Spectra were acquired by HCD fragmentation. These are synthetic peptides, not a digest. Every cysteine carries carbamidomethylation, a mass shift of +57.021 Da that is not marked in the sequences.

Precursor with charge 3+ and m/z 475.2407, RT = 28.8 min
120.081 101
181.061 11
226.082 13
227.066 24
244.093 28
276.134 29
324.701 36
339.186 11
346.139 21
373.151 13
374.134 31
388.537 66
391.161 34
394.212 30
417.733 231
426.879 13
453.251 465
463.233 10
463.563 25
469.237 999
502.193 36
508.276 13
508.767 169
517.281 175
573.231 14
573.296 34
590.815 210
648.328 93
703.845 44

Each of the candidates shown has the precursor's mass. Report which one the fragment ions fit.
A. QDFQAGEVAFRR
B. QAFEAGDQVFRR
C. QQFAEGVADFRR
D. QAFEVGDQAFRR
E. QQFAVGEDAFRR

Answer: A
How many b and y ions match? 8 for A, 1 for B, 1 for C, 1 for D and 1 for E.

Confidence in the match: near certain
Marked peaks: y5++ 324.70, y7++ +GE 417.73, y8++ +A 453.25, y9++ +Q 517.28, y10++ +F 590.82, y10+++ 394.21, y11++ +D 648.33, b2 +QD 244.09, b3 +F 391.16, y9-H2O++ 508.28, y9-NH3++ 508.77, b2-H2O 226.08, b2-NH3 227.07, b3-H2O 373.15, b3-NH3 374.13, b4-NH3 502.19, b5-NH3 573.23, p-H2O+++ 469.24, int FQ 276.13, imm F 120.08